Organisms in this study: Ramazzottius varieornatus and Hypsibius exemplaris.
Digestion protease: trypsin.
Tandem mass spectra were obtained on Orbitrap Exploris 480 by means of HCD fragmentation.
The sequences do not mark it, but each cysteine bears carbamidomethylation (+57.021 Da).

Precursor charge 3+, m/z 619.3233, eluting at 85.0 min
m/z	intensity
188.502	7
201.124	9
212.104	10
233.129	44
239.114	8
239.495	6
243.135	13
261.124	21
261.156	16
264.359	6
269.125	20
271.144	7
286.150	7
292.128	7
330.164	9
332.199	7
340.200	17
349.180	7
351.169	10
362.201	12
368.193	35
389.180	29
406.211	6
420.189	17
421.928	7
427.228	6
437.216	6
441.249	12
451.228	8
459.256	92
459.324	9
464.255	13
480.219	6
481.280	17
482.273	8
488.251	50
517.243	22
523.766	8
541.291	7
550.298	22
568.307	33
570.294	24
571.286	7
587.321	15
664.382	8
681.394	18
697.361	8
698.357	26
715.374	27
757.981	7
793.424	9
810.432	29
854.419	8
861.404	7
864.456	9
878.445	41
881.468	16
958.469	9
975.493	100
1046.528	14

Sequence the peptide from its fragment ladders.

Neutral precursor mass: 1854.948 Da, from m/z 619.3233 at charge 3+.

y series, C-terminal residue first, counted from water plus a proton (19.018):
y2 261.156: +242.138 = perhaps E + L/I, or K + N (order unknown)
y3 362.201: +101.045 = T
y4 459.256: +97.055 = P
y5 587.321: +128.065 = Q
y6 715.374: +128.053 = Q
y7 878.445: +163.071 = Y
y8 975.493: +97.048 = P
y9 1046.528: +71.035 = A
Interval from the last y ion to the full peptide (MH+): 809.43 = an open gap

Starting from a proton (1.007), the b series reads from the N-terminus:
b2 212.104: +211.097 = perhaps N + P (order unknown)
b3 269.125: +57.021 = G
b4 368.193: +99.068 = V
b5 481.280: +113.087 = L/I
b6 568.307: +87.027 = S
b7 681.394: +113.087 = L/I
b8 810.432: +129.038 = E
b9 881.468: +71.036 = A

These singly charged ions give only part of the sequence: (211.097 Da)GVLSLEAPYQQPT(242.138 Da). L = Leu or Ile.

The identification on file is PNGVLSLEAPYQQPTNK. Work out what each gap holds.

- PN: calculated 211.096, observed 211.097
- NK: calculated 242.138, observed 242.138
Calculated mass 1854.948 Da; observed 1854.948 Da.

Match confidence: 0.99
Fragment ions: 975.493 y(8), 459.256 y(4), 488.251 y(8)^2, 233.129 internal-PY-CO, 878.445 y(7), 368.193 b(4), 568.307 b(6), 810.432 b(8), 389.180 internal-PYQ, 715.374 y(6), 698.357 y(6)-NH3, 570.294 y(5)-NH3, 550.298 b(6)-H2O, 517.243 internal-PYQQ, 261.124 internal-PY, 269.125 b(3), 681.394 b(7), 481.280 b(5), 340.200 a(4), 420.189 internal-YQQ, 881.468 b(9), 261.156 y(2), 587.321 y(5), 1046.528 y(9), 243.135 internal-LE, 464.255 b(5)-NH3, 362.201 y(3), 441.249 y(4)-H2O, 351.169 b(4)-NH3, 212.104 b(2), 958.469 y(8)-NH3, 864.456 b(9)-NH3, 201.124 internal-LS, 330.164 internal-SLE, 697.361 y(6)-H2O, 523.766 y(9)^2, 349.180 y(6)-H2O^2, 292.128 internal-YQ, 861.404 y(7)-NH3